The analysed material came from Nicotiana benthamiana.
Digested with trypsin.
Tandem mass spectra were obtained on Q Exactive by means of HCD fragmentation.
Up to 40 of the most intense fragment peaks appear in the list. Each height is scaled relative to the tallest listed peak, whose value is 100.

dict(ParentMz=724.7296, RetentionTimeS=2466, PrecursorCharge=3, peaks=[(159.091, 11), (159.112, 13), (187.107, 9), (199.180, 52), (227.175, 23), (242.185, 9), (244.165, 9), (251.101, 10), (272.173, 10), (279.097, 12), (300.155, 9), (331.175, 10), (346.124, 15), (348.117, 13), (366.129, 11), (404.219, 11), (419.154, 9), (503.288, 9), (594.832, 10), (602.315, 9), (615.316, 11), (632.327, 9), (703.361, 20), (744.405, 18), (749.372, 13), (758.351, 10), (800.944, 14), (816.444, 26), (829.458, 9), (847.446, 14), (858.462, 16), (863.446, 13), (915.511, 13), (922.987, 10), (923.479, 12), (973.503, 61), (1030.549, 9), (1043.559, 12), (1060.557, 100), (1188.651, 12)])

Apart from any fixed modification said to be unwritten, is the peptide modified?
Yes. On the peptide: carbamidomethylation on C15.

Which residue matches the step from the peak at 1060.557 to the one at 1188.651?
Observed difference: 128.094. Matching residue: lysine (K). Residue mass: 128.095.

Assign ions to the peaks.
y(2) +PR 272.173, y(5) +C[+57.0215]AV 602.315, y(6) +F 749.372, y(9) +PTI 1060.557, y(10) +K 1188.651, y(10) 2+ 594.832, y(13) 2+ +GEL 744.405, y(14) 2+ +I 800.944, y(15) 2+ +D 858.462, y(16) 2+ +E 922.987, y(17) 2+ +T 973.503, b(2) +LL 227.175, a(2) 199.180, int(LK) 242.185, int(IGE) 300.155, int(TED) 346.124

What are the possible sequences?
{"LLTEDIGELKPTIFC[+57.0215]AVPR": "confident"}

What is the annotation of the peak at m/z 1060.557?
The annotation at m/z 1060.557 is y(9), which stands for the last 9 residues (PTIFCAVPR), charge 1+.

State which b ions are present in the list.
b2.

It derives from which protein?
Long-chain-fatty-acid--CoA ligase (LOC104229500, A0A1U7WKG5, Nicotiana sylvestris), residues 305 to 323; it is shared, with other genes numbering 2.

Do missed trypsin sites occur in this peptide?
No missed cleavages.